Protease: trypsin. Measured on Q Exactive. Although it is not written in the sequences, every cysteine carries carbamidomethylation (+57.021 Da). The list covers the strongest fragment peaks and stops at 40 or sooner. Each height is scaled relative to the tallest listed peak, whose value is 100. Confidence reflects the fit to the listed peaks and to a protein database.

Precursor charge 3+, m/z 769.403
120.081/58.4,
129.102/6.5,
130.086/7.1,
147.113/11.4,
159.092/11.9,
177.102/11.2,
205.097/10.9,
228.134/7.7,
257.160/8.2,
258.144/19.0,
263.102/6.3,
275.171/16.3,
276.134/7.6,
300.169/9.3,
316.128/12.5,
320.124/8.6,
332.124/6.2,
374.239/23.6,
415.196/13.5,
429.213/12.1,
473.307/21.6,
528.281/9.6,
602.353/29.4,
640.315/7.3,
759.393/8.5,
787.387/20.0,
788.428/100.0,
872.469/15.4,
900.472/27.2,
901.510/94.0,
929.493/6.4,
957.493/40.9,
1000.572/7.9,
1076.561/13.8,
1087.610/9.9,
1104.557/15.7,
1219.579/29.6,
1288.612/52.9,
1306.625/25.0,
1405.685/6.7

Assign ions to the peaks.
120.08: imm(F)
129.10: y1-18
130.09: y1-17
147.11: y1
159.09: imm(W)
177.10: internal-GF-28
205.10: internal-GF
228.13: internal-VQ
257.16: y2-18
258.14: y2-17
263.10: internal-FD
275.17: y2
276.13: b2
300.17: internal-IW
316.13: internal-WE
320.12: internal-GFD
374.24: y3
415.20: internal-WEV
429.21: internal-IWE
473.31: y4
528.28: internal-VIWE
602.35: y5
640.32: b6
759.39: a7
787.39: b7
788.43: y6
900.47: b8
901.51: y7
929.49: a9
957.49: b9
1000.57: y8
1076.56: a10
1087.61: y9
1104.56: b10
1219.58: b11
1288.61: b12-18
1306.63: b12
1405.69: b13

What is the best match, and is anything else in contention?
FQLHGGFIGFDSVIWEVVQK
Estimated confidence: 99%

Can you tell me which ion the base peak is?
m/z 788.428 is identified as y6, representing the last 6 residues (WEVVQK), charge 1+.